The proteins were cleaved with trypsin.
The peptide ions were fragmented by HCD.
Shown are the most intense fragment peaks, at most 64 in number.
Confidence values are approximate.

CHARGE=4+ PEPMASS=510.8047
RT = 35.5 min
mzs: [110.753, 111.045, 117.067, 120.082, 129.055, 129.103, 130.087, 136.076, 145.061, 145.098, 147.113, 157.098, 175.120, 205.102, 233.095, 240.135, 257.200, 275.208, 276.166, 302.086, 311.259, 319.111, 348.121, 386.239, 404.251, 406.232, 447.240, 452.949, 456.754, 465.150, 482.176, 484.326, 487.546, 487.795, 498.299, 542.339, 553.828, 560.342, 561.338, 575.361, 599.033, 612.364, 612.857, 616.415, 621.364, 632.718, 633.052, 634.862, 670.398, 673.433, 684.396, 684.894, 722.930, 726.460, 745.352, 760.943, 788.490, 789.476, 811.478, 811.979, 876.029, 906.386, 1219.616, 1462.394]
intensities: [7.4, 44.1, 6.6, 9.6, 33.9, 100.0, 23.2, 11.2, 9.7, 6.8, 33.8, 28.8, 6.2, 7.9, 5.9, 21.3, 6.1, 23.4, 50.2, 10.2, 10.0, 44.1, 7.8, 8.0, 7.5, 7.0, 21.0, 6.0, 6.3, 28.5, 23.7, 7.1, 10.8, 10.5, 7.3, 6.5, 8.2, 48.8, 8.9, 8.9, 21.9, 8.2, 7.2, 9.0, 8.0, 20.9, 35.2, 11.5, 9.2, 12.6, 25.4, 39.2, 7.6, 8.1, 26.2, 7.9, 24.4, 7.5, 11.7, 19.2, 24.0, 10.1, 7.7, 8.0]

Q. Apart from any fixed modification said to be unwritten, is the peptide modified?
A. The answer is no.

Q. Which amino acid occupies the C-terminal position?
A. It is lysine (K).

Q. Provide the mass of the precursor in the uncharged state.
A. 2039.190 Da [(m/z − 1.00728) × 4].

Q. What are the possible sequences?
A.
1. GSTAVGVRGRDIVVLGVEKK (99%)

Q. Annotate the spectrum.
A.
mz,ion
117.067,a2
129.103,y1-H2O
130.087,y1-NH3
145.061,b2
147.113,y1
257.200,y2-H2O
275.208,y2
386.239,y3-H2O
404.251,y3
542.339,y15^3
560.342,y5
575.361,y16^3
599.033,y17^3
632.718,y18^3
633.052,y18^3 13C
634.862,b13^2
673.433,y6
684.396,b14^2
684.894,b14^2 13C
760.943,b16-NH3^2

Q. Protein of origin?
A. Proteasome subunit alpha type-7 (PSMA7, O14818), residues 29 to 48.

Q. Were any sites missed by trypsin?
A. Missed sites: 3, after R8, R10 and K19.

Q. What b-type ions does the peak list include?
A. b2, b13 and b14.